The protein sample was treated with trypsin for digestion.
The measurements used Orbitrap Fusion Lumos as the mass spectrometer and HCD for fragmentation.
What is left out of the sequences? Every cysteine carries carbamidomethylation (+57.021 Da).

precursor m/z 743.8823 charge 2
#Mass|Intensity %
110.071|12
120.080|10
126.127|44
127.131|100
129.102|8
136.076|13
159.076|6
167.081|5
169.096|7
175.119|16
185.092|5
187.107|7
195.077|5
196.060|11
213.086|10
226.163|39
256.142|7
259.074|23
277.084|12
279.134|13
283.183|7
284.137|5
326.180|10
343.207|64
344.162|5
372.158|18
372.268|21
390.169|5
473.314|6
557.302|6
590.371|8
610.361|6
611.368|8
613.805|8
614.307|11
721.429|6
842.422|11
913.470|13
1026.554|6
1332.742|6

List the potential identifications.
1) EM[Oxidation]LALAGIDVDPAR - confident, 99%

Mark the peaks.
y1 (175.119), b2-64 (213.086), b2-18 (259.074), b2 (277.084), y3-17 (326.180), y3 (343.207), b3-18 (372.158), b3 (390.169), y5 (557.302), y9 (913.470), y10 (1026.554)

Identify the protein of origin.
Thymidine phosphorylase (KCV87_23730, A0AA45L2V4), residues 279 to 292.

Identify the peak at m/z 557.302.
What appears at m/z 557.302 is y5, namely the last 5 residues (VDPAR), charge 1+.

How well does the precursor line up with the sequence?
By calculation the m/z is 743.8821, which means an error of +0.2 ppm.